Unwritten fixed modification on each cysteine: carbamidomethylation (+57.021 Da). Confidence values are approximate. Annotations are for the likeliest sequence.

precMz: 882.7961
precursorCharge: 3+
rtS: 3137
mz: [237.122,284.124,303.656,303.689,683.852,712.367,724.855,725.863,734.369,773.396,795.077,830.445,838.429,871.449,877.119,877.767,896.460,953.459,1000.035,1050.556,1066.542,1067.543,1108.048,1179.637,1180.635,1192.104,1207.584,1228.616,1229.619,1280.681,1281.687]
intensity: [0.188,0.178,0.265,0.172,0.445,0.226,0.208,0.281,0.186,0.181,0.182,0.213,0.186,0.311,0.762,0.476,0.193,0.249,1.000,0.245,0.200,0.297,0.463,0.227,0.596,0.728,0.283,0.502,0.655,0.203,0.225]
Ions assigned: y7 at 838.43 | y8 at 953.46 | y9 at 1066.54 | y10 at 1179.64 | y11 at 1280.68 | b11 at 1229.62 | b12^2+ at 683.85 | b13^2+ at 734.37 | y19-H2O^2+ at 1108.05 | b13-NH3^2+ at 725.86 | b16-NH3^2+ at 896.46 | p-NH3^3+ at 877.12 | y11 iso1 at 1281.69
Top candidate: VGTRPEVEVFN[Deamidated]HTIIDNATTLYR [75%]
Observed mass: 2645.366 Da

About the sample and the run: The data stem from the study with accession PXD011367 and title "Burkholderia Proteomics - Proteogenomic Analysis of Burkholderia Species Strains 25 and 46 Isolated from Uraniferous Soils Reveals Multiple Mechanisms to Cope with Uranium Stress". The sample was prepared from Burkholderia sp. H5.7(2011). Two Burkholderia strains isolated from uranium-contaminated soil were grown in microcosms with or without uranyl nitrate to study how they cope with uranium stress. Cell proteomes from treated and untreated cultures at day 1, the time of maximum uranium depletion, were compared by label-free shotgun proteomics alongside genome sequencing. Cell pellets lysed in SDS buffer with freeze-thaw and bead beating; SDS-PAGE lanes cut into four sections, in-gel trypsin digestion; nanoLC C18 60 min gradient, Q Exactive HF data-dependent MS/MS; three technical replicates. The sample: strain: SRS-46; genome: SAMN08567954; material: cells; treatment: uranyl nitrate; dose: 1000 µM uranium; time: 1 day; medium: 4 M medium with 0.04% yeast extract. Cleavage enzyme: trypsin.